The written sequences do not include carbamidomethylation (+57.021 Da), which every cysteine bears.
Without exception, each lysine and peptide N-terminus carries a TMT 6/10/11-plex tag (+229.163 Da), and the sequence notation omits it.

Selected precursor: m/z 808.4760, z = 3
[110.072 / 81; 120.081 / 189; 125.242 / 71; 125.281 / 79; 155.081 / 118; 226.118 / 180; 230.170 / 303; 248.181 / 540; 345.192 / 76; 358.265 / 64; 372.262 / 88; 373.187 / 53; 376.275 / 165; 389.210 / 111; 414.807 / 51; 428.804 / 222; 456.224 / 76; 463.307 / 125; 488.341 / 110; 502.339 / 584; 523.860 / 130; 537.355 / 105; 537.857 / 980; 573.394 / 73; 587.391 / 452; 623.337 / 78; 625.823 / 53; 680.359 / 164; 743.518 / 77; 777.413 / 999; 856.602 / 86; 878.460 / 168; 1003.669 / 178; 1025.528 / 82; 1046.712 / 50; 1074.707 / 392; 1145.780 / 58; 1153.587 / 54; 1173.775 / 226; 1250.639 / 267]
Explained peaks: y1 +K at 376.275, y2 +S at 463.307, y3 +C at 623.337, y4 +G at 680.359, y5 +P at 777.413, y5^2 at 389.210, y6 +T at 878.460, y7 +F at 1025.528, y9 +GA at 1153.587, y10 +P at 1250.639, y10^2 at 625.823, b3 +KGV at 743.518, b3^2 at 372.262, b4 +L at 856.602, b4^2 at 428.804, b5 +F at 1003.669, b5^2 at 502.339, b6 +A at 1074.707, b6^2 at 537.857, b7 +V at 1173.775, b7^2 at 587.391, y1-H2O at 358.265, a6 at 1046.712, a7 at 1145.780, int. PG at 155.081, int. PGA at 226.118, int. PGAF at 373.187, immonium F at 120.081, whole tag at 230.170
Peptide: KGVLFAVPGAFTPGCSK (0.99)
PTMs: only the fixed ones | Chemical formula: C104[13C]12H186N23[15N]3O27S | Calculated mass: 2422.4015 Da | Intensity explained: 83% | Backbone bonds with an ion: 13 of 16 | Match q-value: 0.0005 | From protein: Peroxiredoxin-5 (prdx5, A0A8C4ZJD9) | Taxon: Gadus morhua | Neutral mass: 2422.406 Da | Order not fixed by the main ion series: K1-V3, G9-A10

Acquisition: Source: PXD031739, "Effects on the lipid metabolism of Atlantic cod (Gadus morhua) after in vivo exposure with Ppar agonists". Organism(s): Gadus morhua. Sample details: material: liver. Proteins were subjected to digestion with trypsin. Note that the data were acquired on Q Exactive with HCD fragmentation.